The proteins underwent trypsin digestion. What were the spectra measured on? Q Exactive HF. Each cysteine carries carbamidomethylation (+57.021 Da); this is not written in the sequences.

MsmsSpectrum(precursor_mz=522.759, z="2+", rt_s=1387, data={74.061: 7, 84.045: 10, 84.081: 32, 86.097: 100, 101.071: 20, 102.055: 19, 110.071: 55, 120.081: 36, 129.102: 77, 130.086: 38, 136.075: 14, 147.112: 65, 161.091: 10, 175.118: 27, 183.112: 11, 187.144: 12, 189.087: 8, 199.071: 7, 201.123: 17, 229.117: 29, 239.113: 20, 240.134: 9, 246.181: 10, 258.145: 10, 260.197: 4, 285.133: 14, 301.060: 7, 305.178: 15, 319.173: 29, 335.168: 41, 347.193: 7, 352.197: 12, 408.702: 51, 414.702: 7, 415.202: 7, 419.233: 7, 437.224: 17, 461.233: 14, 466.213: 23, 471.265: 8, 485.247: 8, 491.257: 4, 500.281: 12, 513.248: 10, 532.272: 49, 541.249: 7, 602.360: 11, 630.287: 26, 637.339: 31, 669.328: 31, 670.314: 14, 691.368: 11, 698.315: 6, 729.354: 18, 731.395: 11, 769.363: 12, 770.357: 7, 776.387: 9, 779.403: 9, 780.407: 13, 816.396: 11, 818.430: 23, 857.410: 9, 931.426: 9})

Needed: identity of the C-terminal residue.
K (lysine).

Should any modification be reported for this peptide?
No modifications to list.

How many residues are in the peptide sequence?
9 residues.

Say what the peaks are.
m/z 147.112: y1
m/z 347.193: y3
m/z 461.233: y4
m/z 532.272: y5
m/z 669.328: y6
m/z 335.168: y6(2+)
m/z 816.396: y7
m/z 408.702: y7(2+)
m/z 931.426: y8
m/z 466.213: y8(2+)
m/z 229.117: b2
m/z 513.248: b4
m/z 698.315: b6
m/z 769.363: b7
m/z 129.102: y1-H2O
m/z 130.086: y1-NH3
m/z 258.145: y2-H2O
m/z 201.123: a2
m/z 485.247: a4
m/z 285.133: FH internal
m/z 84.045: imm(E-H2O)
m/z 84.081: imm(K-NH3)
m/z 86.097: imm(L/I)
m/z 102.055: imm(E)
m/z 110.071: imm(H)
m/z 120.081: imm(F)

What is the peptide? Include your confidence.
LDFHANAEK - 0.99

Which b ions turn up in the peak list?
b2, b4, b6 and b7.

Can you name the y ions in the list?
y1, y3, y4, y5, y6, y7 and y8.

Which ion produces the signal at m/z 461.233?
m/z 461.233 represents y4, namely the last 4 residues (NAEK), charge 1+.

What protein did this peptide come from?
RRM domain-containing protein (A0A7M7QUH8), residues 256 to 264; the same sequence is also encoded elsewhere (other genes: 3).